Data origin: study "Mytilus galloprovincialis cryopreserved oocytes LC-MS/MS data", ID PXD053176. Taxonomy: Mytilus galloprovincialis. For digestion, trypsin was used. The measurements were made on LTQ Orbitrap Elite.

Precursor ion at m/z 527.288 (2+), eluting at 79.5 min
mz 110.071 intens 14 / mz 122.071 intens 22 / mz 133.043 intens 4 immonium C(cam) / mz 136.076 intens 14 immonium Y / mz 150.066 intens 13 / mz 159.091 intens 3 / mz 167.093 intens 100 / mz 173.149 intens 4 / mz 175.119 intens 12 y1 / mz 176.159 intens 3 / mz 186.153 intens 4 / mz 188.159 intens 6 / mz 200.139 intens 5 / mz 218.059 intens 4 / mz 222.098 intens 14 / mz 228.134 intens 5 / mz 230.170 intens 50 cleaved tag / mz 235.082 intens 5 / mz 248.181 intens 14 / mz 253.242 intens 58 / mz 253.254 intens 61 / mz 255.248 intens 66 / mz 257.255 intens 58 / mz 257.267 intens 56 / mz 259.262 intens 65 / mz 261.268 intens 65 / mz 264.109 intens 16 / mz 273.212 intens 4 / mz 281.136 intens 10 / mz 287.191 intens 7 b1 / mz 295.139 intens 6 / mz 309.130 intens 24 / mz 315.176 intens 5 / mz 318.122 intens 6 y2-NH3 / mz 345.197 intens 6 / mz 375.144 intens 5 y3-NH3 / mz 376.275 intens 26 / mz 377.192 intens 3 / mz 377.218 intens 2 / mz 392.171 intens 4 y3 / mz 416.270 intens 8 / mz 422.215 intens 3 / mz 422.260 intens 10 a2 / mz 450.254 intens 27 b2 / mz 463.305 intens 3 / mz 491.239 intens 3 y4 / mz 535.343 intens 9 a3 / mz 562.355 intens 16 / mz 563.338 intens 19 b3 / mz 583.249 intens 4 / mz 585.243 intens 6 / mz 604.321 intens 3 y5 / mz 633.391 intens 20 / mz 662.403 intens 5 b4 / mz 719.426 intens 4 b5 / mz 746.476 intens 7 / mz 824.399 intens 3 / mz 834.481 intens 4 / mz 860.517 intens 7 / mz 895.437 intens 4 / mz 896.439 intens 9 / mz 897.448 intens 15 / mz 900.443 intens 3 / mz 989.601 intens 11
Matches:
- (+229.16)-GYIVGC(+57.02)R (confidence 90%)
PTMs: a TMT 6/10/11-plex tag on the N-terminus and carbamidomethylation on C6 | Formula: C43[13C]4H77N12[15N]O12S | Calculated mass: 1052.5640 Da | Share of listed intensity explained: 17% | Cleavages seen: 6 of 6 | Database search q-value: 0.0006 | From protein: Large ribosomal subunit protein uL14m (MGAL_10B001721, A0A8B6GAW6) | Residues: 62-68